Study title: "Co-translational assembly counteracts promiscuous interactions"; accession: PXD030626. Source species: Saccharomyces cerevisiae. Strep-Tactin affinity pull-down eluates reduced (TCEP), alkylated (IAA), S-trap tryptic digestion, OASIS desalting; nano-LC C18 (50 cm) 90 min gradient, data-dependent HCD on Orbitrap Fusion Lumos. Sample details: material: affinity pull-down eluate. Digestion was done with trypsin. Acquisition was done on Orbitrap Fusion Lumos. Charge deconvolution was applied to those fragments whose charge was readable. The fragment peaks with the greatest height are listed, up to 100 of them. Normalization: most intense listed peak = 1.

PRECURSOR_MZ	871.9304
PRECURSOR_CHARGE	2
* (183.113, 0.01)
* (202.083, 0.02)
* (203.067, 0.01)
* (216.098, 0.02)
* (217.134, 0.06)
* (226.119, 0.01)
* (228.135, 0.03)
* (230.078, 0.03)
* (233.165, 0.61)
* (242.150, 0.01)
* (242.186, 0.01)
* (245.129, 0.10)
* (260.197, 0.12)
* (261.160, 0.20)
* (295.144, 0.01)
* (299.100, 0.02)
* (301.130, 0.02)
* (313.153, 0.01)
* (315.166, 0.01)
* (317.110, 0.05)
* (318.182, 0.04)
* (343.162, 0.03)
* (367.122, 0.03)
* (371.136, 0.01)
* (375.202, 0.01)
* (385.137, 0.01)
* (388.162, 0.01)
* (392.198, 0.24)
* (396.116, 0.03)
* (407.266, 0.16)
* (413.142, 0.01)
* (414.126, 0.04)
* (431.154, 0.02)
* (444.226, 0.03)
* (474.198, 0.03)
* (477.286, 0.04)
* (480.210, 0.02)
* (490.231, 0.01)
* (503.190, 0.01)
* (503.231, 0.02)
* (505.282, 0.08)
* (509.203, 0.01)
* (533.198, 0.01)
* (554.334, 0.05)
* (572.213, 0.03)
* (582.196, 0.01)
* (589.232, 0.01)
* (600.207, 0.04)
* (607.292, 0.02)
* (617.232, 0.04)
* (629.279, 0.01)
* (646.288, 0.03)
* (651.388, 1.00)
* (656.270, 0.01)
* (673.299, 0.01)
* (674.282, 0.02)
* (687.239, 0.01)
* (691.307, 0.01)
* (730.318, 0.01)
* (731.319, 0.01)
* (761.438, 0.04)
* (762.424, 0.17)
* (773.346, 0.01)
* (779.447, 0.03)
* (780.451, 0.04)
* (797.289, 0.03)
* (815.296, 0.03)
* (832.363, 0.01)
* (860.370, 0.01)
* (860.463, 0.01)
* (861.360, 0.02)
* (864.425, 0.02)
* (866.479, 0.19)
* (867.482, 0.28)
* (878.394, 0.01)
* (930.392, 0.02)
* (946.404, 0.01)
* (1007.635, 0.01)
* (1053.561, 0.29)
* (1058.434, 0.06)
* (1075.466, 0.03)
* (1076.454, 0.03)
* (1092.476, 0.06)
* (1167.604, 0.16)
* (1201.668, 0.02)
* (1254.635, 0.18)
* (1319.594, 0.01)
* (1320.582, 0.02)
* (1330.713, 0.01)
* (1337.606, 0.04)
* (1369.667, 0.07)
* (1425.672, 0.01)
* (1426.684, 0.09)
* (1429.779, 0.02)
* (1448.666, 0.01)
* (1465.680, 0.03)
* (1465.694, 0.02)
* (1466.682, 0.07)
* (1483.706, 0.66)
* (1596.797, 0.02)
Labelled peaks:
mz,ion
202.08,internal SN
203.07,internal DS
216.10,internal SQ
217.13,internal PF-CO
226.12,internal QP
228.14,internal LGG
230.08,internal GGD
233.17,a2
242.19,y2-H2O
245.13,internal PF
260.20,y2
261.16,b2
295.14,internal FF
299.10,internal DSN-H2O
301.13,internal NW
313.15,internal SQP
317.11,internal DSN
318.18,b3
343.16,internal LGGD
375.20,b4
388.16,internal SNW
392.20,internal PFF
407.27,y3
490.23,b5
503.19,internal DSNW
505.28,internal PFFI
554.33,y4
651.39,y5
673.30,b7-H2O
674.28,b7-NH3
691.31,b7
762.42,y6-NH3
779.45,y6
866.48,y7
946.40,b9-H2O
1092.48,b10
1425.67,y12
Peptide call: FLGGDSNWSQPFFIK
Estimated probability: 99%
Competing matches: n/a
Calculated monoisotopic mass: 1741.8464 Da; Precursor error: -0.1 ppm; Explained intensity: 54%; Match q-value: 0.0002; Stretches of unproven order: F1-L2, S6-N7, I14-K15